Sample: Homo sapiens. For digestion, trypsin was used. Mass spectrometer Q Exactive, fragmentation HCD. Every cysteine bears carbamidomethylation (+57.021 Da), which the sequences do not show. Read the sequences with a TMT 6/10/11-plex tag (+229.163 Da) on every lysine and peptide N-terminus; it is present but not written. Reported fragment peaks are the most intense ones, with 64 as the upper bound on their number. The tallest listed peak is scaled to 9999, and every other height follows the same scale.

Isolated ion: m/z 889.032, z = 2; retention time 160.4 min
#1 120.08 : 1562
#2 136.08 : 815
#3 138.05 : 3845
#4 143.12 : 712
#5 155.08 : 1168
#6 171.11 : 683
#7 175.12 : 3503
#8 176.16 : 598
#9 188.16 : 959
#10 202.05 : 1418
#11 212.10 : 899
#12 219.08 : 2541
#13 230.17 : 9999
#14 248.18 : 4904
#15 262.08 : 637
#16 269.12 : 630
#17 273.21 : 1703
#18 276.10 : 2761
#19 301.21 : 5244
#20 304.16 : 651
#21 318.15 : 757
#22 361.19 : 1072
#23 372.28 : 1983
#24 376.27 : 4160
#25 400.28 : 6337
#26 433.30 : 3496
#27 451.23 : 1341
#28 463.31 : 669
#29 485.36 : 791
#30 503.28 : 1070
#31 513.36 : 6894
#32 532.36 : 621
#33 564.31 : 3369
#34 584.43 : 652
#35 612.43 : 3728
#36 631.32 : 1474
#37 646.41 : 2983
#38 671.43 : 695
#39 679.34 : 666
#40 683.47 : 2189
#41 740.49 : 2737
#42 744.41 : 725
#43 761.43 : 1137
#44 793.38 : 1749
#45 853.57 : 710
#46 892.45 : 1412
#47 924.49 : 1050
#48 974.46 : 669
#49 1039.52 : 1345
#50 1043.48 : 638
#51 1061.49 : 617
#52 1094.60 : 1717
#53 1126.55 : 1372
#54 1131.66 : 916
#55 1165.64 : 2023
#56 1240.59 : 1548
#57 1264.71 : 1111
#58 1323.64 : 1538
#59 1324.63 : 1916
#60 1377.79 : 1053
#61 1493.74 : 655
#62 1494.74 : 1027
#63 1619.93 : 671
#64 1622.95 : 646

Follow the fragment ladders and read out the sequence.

The precursor, m/z 889.032 with charge state 2+, has neutral mass 1776.049 Da.

y series (read from the C-terminus; start 19.018, water plus a proton):
y1 376.27: +357.25 = K(+229.16)
y2 433.30: +57.03 = G
y3 532.36: +99.06 = V
y4 646.41: +114.05 = N
y5 761.43: +115.02 = D
y6 924.49: +163.06 = Y
y8 1094.60: +170.11 = a mass that would fit A + V, or G + L/I
y9 1165.64: +71.04 = A
y10 1264.71: +99.07 = V
y11 1377.79: +113.08 = L/I
How far from the last y ion to MH+? 399.27 = a mass that would fit A + V, or G + L/I, after taking off the terminal +229.16

b ladder from the N-terminus, baseline proton = 1.007:
b1 301.21: +300.20 = A with the terminal +229.16
b2 400.28: +99.07 = V
b3 513.36: +113.08 = L/I
b4 612.43: +99.07 = V
b5 683.47: +71.04 = A
b6 740.49: +57.02 = G
b7 853.57: +113.08 = L/I
b9 1131.66: +278.09 = a mass that would fit D + Y, or F + M, or M + M(+15.99)

Sequence matched: AVLVAGLYDNVGK (theoretical mass 1776.055 Da). These steps cannot tell L from I.

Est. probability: 0.99
Interpreted peaks: 136.08 (Y immonium); 143.12 (VA-CO internal); 171.11 (VA internal); 230.17 (whole tag); 273.21 (a1); 301.21 (b1); 372.28 (a2); 376.27 (y1); 400.28 (b2); 433.30 (y2); 485.36 (a3); 513.36 (b3); 532.36 (y3); 584.43 (a4); 612.43 (b4); 646.41 (y4); 683.47 (b5); 740.49 (b6); 744.41 (y5-NH3); 761.43 (y5); 853.57 (b7); 924.49 (y6); 1094.60 (y8); 1131.66 (b9); 1165.64 (y9); 1264.71 (y10); 1377.79 (y11)